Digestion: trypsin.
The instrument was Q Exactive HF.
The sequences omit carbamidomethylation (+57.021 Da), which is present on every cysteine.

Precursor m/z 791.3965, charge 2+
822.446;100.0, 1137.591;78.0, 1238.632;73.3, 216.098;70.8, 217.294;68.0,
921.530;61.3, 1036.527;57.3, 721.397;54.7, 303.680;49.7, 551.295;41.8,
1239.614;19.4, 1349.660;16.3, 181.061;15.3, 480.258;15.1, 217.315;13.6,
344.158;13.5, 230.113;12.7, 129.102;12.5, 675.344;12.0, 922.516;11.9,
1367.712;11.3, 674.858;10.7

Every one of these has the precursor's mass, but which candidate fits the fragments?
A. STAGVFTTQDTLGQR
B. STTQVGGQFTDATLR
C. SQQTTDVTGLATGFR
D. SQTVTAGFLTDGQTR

C, namely SQQTTDVTGLATGFR.

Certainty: very strong
Peak assignments:
| m/z | ion |
|---|---|
| 480.258 | y4 |
| 551.295 | y5 |
| 721.397 | y7 |
| 822.446 | y8 |
| 921.530 | y9 |
| 1036.527 | y10 |
| 1137.591 | y11 |
| 1238.632 | y12 |
| 216.098 | b2 |
| 344.158 | b3 |
| 1349.660 | y13-NH3 |
| 674.858 | y13-H2O^2 |
| 675.344 | y13-NH3^2 |
| 230.113 | internal QT |